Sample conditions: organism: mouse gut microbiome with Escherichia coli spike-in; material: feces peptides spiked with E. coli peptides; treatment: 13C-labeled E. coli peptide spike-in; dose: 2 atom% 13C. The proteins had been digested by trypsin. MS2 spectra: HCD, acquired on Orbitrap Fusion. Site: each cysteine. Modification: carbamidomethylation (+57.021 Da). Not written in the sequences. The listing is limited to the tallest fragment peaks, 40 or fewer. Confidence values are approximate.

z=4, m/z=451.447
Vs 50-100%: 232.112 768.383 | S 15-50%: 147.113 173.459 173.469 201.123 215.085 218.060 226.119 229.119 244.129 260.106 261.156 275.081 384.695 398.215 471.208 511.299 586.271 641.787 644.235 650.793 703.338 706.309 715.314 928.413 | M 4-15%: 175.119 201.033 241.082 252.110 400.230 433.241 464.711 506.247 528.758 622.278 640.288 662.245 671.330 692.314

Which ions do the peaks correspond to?
  147.113 y1
  261.156 y2
  398.215 y3
  511.299 y4
  671.330 y5
  768.383 y6
  384.695 y6++
  928.413 y7
  464.711 y7++
  528.758 y8++
  586.271 y9++
  650.793 y10++
  715.314 y11++
  275.081 b3
  244.129 y2-NH3
  641.787 y10-H2O++
  706.309 y11-H2O++
  201.123 int(VE-CO)
  218.060 int(GC)
  229.119 int(VE)
  232.112 int(CV-CO)
  252.110 int(HN)
  260.106 int(CV)
  622.278 int(PCIHN)

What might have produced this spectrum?
GGCVEEDKCPCIHNK (near certain)

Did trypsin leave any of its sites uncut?
1 in total, after K8.

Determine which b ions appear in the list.
b3.

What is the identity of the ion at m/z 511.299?
m/z 511.299 is due to y4, that is, the last 4 residues (IHNK), charge 1+.